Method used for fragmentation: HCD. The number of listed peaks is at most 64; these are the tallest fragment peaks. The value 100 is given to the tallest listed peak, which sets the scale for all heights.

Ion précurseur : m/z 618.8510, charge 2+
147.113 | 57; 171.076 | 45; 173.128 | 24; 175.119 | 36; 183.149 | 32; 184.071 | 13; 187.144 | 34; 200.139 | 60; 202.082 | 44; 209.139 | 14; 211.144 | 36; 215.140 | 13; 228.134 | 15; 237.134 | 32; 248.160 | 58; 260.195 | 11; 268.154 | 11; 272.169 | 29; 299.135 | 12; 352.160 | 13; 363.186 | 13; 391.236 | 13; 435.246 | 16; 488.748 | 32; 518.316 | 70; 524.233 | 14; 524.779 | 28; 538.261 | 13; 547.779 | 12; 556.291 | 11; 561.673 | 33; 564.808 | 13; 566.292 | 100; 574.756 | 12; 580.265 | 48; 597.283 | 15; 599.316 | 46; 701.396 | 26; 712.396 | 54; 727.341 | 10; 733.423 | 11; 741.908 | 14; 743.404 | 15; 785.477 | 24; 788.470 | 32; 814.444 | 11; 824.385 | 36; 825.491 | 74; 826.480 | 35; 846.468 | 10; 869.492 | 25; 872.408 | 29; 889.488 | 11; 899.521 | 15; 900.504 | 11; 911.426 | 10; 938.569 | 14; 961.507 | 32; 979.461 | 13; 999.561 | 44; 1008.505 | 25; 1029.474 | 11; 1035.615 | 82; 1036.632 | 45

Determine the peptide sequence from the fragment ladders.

The 2+ precursor ion, m/z 618.8510, has neutral mass 1235.687 Da.

Here is the y series, read from the C-terminus and starting from water plus a proton (19.018):
y1 147.113: +128.095 = K
y2 248.160: +101.047 = T
y3 363.186: +115.026 = D
y5 599.316: +236.130 = perhaps H + V (order unknown)
y6 712.396: +113.080 = L/I
y7 825.491: +113.095 = L/I
y8 938.569: +113.078 = L/I
y9 1035.615: +97.046 = P
Delta mass, final y ion to intact peptide (MH+): 201.08 = perhaps N + S (order unknown)

b ladder, read from the N-terminal end, beginning with a proton (1.007):
b2 202.082: +201.075 = perhaps N + S (order unknown)
b3 299.135: +97.053 = P

Together the steps give [201.075]PLLL[236.130]DTK, with each open stretch written as its mass. Leu and Ile weigh the same, so both are written L.

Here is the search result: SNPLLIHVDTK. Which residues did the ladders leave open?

201.075: SN, 201.075 by calculation
236.130: HV, 236.127 by calculation
Its calculated mass is 1235.687 Da, and the precursor gives 1235.687.

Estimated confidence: 99%
Annotation: 147.113: y1+, 248.160: y2+, 363.186: y3+, 599.316: y5+, 712.396: y6+, 825.491: y7+, 938.569: y8+, 1035.615: y9+, 518.316: y9++, 202.082: b2+, 299.135: b3+, 184.071: b2-H2O+, 352.160: int. HVD